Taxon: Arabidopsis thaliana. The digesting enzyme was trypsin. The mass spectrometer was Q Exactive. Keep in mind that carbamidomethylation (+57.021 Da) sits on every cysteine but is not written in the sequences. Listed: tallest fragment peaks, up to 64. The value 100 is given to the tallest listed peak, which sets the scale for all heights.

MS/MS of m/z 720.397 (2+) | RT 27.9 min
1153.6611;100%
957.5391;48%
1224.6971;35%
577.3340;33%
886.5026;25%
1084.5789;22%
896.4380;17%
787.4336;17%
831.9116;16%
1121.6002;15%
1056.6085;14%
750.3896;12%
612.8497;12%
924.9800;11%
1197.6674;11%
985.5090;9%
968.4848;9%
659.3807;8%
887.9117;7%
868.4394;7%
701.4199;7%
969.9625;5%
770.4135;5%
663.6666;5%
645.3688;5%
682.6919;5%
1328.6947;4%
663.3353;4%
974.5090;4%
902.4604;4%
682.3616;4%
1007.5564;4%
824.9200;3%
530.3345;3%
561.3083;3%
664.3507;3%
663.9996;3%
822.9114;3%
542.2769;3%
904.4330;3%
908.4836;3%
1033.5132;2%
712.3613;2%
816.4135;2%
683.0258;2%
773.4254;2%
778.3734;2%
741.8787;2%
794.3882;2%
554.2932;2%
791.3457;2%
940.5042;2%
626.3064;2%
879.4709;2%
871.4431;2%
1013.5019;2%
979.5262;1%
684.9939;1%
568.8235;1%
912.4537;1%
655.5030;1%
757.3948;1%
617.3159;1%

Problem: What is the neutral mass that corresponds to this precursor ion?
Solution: It comes to 1438.779 Da, via (m/z − 1.00728) × 2.

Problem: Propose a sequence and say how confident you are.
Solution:
#1 SQAPVAVQENGLVK 99%

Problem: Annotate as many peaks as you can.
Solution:
- 1153.6611: y11
- 957.5391: y9
- 1224.6971: y12
- 577.3340: y11++
- 886.5026: y8
- 787.4336: y7
- 1056.6085: y10
- 612.8497: y12++
- 659.3807: y6
- 770.4135: y7-NH3
- 530.3345: y5
- 554.2932: b6
- 940.5042: y9-NH3
- 568.8235: y11-NH3++

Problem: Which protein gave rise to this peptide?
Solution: Malate dehydrogenase [NADP], chloroplastic (At5g58330, Q8H1E2), residues 59 to 72.